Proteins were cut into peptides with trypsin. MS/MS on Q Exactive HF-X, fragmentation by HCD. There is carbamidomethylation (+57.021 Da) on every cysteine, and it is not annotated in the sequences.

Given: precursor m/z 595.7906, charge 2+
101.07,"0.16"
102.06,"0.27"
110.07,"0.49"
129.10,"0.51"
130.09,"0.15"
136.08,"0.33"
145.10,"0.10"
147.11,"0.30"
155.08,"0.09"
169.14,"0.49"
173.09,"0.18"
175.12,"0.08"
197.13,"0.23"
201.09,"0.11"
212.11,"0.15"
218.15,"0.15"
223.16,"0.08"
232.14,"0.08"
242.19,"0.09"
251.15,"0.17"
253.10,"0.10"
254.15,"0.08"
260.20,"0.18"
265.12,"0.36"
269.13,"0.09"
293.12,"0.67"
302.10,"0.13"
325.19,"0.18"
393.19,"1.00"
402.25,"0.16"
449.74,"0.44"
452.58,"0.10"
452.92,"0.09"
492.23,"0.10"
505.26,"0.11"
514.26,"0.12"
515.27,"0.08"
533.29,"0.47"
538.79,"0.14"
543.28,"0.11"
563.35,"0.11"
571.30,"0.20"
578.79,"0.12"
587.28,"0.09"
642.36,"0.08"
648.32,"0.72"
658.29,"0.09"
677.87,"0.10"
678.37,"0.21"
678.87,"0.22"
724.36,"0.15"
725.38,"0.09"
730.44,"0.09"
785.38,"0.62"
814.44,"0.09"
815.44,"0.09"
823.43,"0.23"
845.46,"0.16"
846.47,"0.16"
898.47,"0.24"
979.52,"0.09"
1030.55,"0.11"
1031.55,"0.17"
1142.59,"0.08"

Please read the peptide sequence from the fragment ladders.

The 2+ precursor at m/z 595.7906 corresponds to a neutral mass of 1189.567 Da.

In the y series, reading runs from the C-terminus and begins at water plus a proton (19.018):
y1 175.12: +156.10 = R
y2 232.14: +57.02 = G
y4 402.25: +170.11 = a gap (could be A + V, or G + L/I, in either order)
y5 533.29: +131.04 = M
y6 648.32: +115.03 = D
y7 785.38: +137.06 = H
y8 898.47: +113.09 = L/I
Gap between the last y ion and the whole peptide (MH+): 292.10 = a gap (could be E + Y, in either order)

b-ion ladder, read starting at the N-terminus, from a single proton (1.007):
b2 293.12: +292.11 = a gap (could be E + Y, in either order)
b ion 658.29: +365.17 = a gap, not read here

What the steps support is <292.11>LHDM<170.11>GR; they leave the rest open. L is written for L/I.

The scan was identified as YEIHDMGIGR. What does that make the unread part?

YE weighs 292.106, for the gap of 292.11.
GI weighs 170.106, for the gap of 170.11.
Its calculated mass is 1189.555 Da, and the precursor gives 1189.567.

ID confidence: 99%
Labelled peaks:
  175.12 y1
  232.14 y2
  402.25 y4
  533.29 y5
  648.32 y6
  785.38 y7
  393.19 y7(2+)
  898.47 y8
  449.74 y8(2+)
  514.26 y9(2+)
  293.12 b2
  658.29 b5
  505.26 y9-H2O(2+)
  265.12 a2
  587.28 p-NH3(2+)
  223.16 internal-IH-CO
  251.15 internal-IH
  253.10 internal-HD
  102.06 E immonium
  110.07 H immonium
  136.08 Y immonium